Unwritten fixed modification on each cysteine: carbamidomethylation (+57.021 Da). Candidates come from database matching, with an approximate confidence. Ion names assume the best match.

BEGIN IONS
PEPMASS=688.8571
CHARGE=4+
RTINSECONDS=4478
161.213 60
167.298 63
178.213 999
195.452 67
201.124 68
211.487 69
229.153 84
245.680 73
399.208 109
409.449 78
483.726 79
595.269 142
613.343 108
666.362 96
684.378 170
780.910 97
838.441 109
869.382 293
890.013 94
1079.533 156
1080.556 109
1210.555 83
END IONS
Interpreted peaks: 399.208 is y3 +HSR, 613.343 is y5 +TI, 684.378 is y6 +A, 780.910 is y12++, 869.382 is b7, 483.726 is b8++ +P, 1079.533 is b9 +L, 666.362 is y6-H2O
Likeliest peptide: DDM(+15.99)IHQLPLLTEK(+114.04)QYIATIHSR
Confidence: high
Other candidates: nothing close
Elemental formula: C120H194N34O38S
Calculated monoisotopic mass: 2751.4014 Da
Explained intensity: 35%
Cleavages seen: 7 of 21
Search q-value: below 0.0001
Protein: Nuclear pore complex protein Nup205 (NUP205, Q92621)
Species: Homo sapiens
Order not fixed by the main ion series: D1-L7, T11-I16, T18-I19, H20-R22

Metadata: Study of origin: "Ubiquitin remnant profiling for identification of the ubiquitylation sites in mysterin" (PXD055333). The material is from Homo sapiens. Sample details: strain: HEK293T; material: cells; genotype: mysterin wild type overexpression; extract: K-ε-GG ubiquitin remnant peptide enrichment. Proteins were digested with trypsin. Fragmentation was carried out by HCD, with Orbitrap Fusion Lumos as the instrument.